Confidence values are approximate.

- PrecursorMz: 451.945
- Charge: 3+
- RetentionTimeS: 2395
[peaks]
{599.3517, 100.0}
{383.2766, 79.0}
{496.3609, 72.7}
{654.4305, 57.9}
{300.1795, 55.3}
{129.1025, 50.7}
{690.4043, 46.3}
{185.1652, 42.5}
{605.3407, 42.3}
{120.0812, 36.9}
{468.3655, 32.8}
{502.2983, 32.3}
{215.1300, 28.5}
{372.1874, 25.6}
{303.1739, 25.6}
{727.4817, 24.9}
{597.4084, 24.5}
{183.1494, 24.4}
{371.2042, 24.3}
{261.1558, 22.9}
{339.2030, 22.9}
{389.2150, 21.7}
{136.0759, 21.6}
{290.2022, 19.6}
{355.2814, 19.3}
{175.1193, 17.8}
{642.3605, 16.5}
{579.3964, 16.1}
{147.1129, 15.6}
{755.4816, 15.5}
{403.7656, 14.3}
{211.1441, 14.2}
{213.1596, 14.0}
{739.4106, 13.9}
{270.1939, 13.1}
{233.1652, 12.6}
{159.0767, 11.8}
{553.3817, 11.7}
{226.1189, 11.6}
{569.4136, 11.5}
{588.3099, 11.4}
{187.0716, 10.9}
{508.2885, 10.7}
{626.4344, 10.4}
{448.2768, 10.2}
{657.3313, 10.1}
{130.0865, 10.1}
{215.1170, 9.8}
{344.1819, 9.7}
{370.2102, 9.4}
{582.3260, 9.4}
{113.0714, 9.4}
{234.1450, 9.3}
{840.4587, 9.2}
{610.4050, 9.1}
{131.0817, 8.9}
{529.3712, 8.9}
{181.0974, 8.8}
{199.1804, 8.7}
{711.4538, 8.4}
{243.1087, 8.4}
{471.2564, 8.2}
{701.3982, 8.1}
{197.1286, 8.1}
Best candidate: RILLTGTPLQNK (weak, 50%) / RLLLTGTPLQNK (weak, 50%)
These differ only by I and L, which have the same mass.
Annotated peaks, taking the likeliest candidate: y1 = 147.1129 | y2 = 261.1558 | y2++ = 131.0817 | y3 = 389.2150 | y4 = 502.2983 | y5 = 599.3517 | y5++ = 300.1795 | b2 = 270.1939 | b3 = 383.2766 | b4 = 496.3609 | b5 = 597.4084 | b6 = 654.4305 | b7 = 755.4816 | y1-H2O = 129.1025 | y1-NH3 = 130.0865 | y3-H2O = 371.2042 | y3-NH3 = 372.1874 | y5-NH3 = 582.3260 | y7-H2O = 739.4106 | y7-H2O++ = 370.2102 | y8-H2O = 840.4587 | b5-H2O = 579.3964 | b5-H2O++ = 290.2022 | a3 = 355.2814 | a4 = 468.3655 | a5 = 569.4136 | a6 = 626.4344 | a7 = 727.4817 | int(TG) = 159.0767 | int(PL-CO) = 183.1494 | int(PL) = 211.1441 | int(QN) = 243.1087 | int(PLQ) = 339.2030

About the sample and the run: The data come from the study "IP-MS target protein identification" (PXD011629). Recorded for this sample: material: SDS-PAGE gel band of immunoprecipitate; treatment: immunoprecipitation with monoclonal antibody; extract: antibody pull-down, in-gel digest. The protein sample was treated with trypsin for digestion. Fragmentation method: HCD.